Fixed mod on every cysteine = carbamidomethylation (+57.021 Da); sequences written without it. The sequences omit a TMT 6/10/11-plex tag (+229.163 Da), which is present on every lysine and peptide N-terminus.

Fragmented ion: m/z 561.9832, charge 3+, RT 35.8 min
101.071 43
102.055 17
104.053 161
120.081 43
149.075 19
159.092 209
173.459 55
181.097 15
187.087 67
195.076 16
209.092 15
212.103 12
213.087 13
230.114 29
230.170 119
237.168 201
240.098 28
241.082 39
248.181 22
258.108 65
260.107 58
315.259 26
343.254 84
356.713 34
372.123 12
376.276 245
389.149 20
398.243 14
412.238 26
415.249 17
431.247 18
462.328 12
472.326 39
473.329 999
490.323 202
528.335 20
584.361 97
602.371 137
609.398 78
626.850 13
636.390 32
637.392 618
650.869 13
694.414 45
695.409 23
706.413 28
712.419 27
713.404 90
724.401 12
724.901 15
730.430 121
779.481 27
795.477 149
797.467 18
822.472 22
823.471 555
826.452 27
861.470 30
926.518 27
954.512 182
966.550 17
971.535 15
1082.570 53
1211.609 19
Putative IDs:
1. LFFWMQEPK (prob. 0.99)
Calculated monoisotopic mass: 1682.9260 Da; Mass error: +1.0 ppm; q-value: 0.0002; Source protein: Proteasomal ubiquitin receptor ADRM1 (ADRM1, Q16186); Protein positions: 105-113; Measured neutral mass: 1682.928 Da; Order taken from the database: none
Interpreted peaks:
101.071 43 imm. Q
102.055 17 imm. E
104.053 161 imm. M
120.081 43 imm. F
149.075 19 ?
159.092 209 imm. W
173.459 55 ?
181.097 15 ?
187.087 67 ?
195.076 16 ?
209.092 15 ?
212.103 12 ?
213.087 13 ?
230.114 29 QE-CO internal
230.170 119 whole tag
237.168 201 y2(2+)
240.098 28 QE-H2O internal
241.082 39 ?
248.181 22 ?
258.108 65 QE internal
260.107 58 MQ internal
315.259 26 a1
343.254 84 b1
356.713 34 y4-H2O(2+)
372.123 12 ?
376.276 245 y1
389.149 20 MQE internal
398.243 14 ?
412.238 26 ?
415.249 17 ?
431.247 18 ?
462.328 12 a2
472.326 39 ?
473.329 999 y2
490.323 202 b2
528.335 20 ?
584.361 97 y3-H2O
602.371 137 y3
609.398 78 a3
626.850 13 ?
636.390 32 ?
637.392 618 b3
650.869 13 ?
694.414 45 ?
695.409 23 ?
706.413 28 ?
712.419 27 y4-H2O
713.404 90 y4-NH3
724.401 12 ?
724.901 15 ?
730.430 121 y4
779.481 27 ?
795.477 149 a4
797.467 18 ?
822.472 22 ?
823.471 555 b4
826.452 27 ?
861.470 30 y5
926.518 27 a5
954.512 182 b5
966.550 17 ?
971.535 15 ?
1082.570 53 b6
1211.609 19 b7

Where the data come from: Taxon: Homo sapiens. Recorded for this sample: material: sperm from semen; clinical group: normal. Proteolysis was carried out with trypsin. Acquisition: HCD on Orbitrap Fusion.